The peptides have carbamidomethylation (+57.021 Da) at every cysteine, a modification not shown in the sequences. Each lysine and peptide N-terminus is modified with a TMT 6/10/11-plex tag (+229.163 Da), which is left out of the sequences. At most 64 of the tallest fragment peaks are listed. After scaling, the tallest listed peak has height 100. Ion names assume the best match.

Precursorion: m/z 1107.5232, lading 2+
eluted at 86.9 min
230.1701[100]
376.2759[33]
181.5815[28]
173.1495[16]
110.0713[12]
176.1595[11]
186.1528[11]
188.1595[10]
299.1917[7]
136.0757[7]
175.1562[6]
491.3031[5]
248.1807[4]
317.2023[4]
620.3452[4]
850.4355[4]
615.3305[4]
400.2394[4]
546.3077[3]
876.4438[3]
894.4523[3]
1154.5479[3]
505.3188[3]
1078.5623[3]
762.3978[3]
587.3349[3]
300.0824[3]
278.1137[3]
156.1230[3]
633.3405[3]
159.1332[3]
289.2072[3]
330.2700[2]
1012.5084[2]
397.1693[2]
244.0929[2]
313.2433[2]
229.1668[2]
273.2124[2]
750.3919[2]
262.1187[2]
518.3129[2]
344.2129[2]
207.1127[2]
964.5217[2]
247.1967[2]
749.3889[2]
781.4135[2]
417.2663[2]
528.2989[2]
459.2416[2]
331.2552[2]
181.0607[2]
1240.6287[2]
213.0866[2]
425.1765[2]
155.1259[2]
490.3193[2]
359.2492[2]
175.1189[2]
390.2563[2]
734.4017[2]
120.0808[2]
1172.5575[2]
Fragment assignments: y1 376.2759; y2 491.3031; y3 620.3452; y4 749.3889; y5 850.4355; b1 317.2023; b3 546.3077; b4 633.3405; b6 894.4523; y1-NH3 359.2492; b2-H2O 400.2394; b3-H2O 528.2989; b4-H2O 615.3305; b5-H2O 762.3978; b6-H2O 876.4438; a1 289.2072; a2 390.2563; a3 518.3129; imm. F 120.0808; imm. Y 136.0757; cleaved tag 230.1701
Possible peptides:
1) STQSFNY[+79.9663]NITEEDK: fairly high
2) STQS[+79.9663]FNYNITEEDK: very low
Formula: C87[13C]8H147N20[15N]2O36P | Calculated monoisotopic mass: 2213.0295 Da | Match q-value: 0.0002 | Protein match: Uncharacterized protein (PF3D7_0504800, C0H4C4) | Location: 172-185 | Organism: Plasmodium falciparum | Measured neutral mass: 2213.032 Da | Residues whose order the peaks leave open: T2-Q3, F5-N6, Y7-I9

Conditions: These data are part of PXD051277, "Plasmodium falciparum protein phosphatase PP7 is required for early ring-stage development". Taxon: Plasmodium falciparum 3D7. Proteolytic enzyme: trypsin. MS/MS on Orbitrap Eclipse, fragmentation by HCD.